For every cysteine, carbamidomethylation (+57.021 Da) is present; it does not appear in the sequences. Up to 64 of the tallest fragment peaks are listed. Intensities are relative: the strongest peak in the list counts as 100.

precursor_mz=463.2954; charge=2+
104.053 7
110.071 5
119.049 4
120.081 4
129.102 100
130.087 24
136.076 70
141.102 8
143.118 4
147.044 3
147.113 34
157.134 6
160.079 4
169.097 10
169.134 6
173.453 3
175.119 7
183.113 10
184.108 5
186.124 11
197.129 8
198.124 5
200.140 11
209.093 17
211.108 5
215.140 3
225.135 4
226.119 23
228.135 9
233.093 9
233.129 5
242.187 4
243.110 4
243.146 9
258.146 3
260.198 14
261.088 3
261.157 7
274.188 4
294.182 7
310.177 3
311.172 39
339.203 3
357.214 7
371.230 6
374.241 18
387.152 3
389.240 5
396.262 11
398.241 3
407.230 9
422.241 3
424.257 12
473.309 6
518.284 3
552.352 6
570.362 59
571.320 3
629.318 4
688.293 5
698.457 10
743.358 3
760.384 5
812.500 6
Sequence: INKPVNIK
ID confidence: 0.99
PTMs: none; Molecular formula: C42H76N12O11; Error: +0.6 ppm; Matched intensity: 52%; Bonds covered: 7 of 7; Protein: Putative alkyl hydroperoxide reductase F subunit (trxB, D5RDF1); Residues: 463-470; Taxon: Fusobacterium nucleatum; Residues the ladder does not order: none
Assigned peaks:
* 147.11 = y_1
* 260.20 = y_2
* 374.24 = y_3
* 473.31 = y_4
* 570.36 = y_5
* 698.46 = y_6
* 812.50 = y_7
* 228.14 = b_2
* 552.35 = b_5
* 129.10 = y_1-H2O
* 130.09 = y_1-NH3
* 242.19 = y_2-H2O
* 357.21 = y_3-NH3
* 398.24 = y_7-NH3 2+
* 211.11 = b_2-NH3
* 339.20 = b_3-NH3
* 200.14 = a_2
* 311.17 = int PVN
* 424.26 = int PVNI

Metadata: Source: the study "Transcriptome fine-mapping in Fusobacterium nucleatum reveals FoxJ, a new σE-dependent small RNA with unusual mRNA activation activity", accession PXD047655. The sample material stems from Fusobacterium nucleatum subsp. nucleatum ATCC 23726. Conditions of this sample: strain: ATCC 23726; material: cells; genome: NZ_CP028109.1. enzyme=trypsin. Fragment spectra were generated by HCD and measured on Orbitrap Fusion.